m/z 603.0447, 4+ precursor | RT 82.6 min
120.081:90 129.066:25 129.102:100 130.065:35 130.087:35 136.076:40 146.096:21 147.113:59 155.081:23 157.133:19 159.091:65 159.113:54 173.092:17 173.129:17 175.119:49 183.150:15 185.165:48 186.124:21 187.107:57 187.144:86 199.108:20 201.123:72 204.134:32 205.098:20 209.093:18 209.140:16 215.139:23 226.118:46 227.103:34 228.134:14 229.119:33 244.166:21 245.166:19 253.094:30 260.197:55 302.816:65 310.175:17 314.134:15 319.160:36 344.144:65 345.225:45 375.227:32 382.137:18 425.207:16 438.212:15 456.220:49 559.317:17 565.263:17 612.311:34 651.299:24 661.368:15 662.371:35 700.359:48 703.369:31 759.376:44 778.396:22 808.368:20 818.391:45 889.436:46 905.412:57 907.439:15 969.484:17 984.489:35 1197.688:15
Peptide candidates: {"AGDSNVARPEWLEPQFGVHDGK": "probable"}
Modifications: none
Molecular formula: C106H157N31O34
Monoisotopic mass: 2408.1509 Da
Backbone bonds with an ion: 8 of 21
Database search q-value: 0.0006
Protein: DNA gyrase subunit A (gyrA, B4EZ29)
Species: Proteus mirabilis
Peak assignments: F immonium = 120.081; b2 = 129.066; y1-H2O = 129.102; y1-NH3 = 130.087; y1 = 147.113; W immonium = 159.091; y2-H2O = 186.124; y2-NH3 = 187.107; y2 = 204.134; y3 = 319.160; y4-H2O = 438.212; y4 = 456.220; y6 = 612.311; y7 = 759.376; y15-NH3^2 = 889.436; y9 = 984.489

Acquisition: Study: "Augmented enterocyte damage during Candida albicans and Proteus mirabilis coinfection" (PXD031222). The study covers Candida albicans and Proteus mirabilis HI4320. Peptides were produced with trypsin as the protease. The measurements were made on Q Exactive HF.